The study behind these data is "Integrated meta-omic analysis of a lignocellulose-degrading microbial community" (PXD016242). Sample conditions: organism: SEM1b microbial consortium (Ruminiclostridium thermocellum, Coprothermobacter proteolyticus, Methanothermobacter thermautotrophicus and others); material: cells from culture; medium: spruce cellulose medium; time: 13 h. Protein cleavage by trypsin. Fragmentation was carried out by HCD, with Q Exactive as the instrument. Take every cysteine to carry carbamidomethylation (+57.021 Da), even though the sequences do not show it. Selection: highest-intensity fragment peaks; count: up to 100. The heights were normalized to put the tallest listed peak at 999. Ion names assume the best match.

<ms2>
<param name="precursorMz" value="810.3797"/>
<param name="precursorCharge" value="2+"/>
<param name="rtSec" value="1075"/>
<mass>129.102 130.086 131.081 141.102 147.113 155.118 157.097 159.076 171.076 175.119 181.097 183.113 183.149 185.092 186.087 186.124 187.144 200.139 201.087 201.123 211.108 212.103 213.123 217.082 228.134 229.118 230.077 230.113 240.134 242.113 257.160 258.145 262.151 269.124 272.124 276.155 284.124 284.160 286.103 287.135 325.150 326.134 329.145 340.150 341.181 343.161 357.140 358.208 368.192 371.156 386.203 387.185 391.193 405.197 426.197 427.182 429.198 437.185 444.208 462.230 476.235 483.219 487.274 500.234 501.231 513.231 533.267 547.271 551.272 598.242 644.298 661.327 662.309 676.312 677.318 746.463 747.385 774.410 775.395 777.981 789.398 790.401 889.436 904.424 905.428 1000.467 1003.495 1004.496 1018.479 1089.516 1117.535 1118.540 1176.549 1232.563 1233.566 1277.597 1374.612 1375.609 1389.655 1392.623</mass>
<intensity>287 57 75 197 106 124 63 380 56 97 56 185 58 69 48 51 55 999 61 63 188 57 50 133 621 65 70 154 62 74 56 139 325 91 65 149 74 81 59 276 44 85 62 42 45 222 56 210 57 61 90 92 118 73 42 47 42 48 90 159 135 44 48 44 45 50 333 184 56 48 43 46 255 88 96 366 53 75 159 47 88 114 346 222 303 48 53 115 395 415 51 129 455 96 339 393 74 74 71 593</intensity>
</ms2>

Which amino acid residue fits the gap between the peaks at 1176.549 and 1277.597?
It works out to 101.048, which fits threonine (T) (residue mass 101.048).

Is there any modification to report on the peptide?
Reportable modification: yes; deamidation on N8.

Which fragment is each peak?
* 175.12 = y_1 +R
* 262.15 = y_2 +S
* 391.19 = y_3 +E
* 677.32 = y_6 +QAS
* 790.40 = y_7 +L
* 905.43 = y_8 +N[Deamidated]
* 1176.55 = y_11 +AAE
* 1277.60 = y_12 +T
* 1392.62 = y_13 +D
* 228.13 = b_2 +NL
* 343.16 = b_3 +D
* 444.21 = b_4 +T
* 1374.61 = y_13-H2O
* 211.11 = b_2-NH3
* 325.15 = b_3-H2O
* 326.13 = b_3-NH3
* 426.20 = b_4-H2O
* 427.18 = b_4-NH3
* 200.14 = a_2
* 269.12 = internal QAS-H2O
* 272.12 = internal AAE
* 287.14 = internal QAS
* 429.20 = internal AEN[Deamidated]L
* 1375.61 = y_13-H2O+i

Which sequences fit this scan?
NLDTAAEN[Deamidated]LQASESR
ID confidence: 98%

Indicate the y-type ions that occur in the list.
y1, y2, y3, y6, y7, y8, y11, y12 and y13.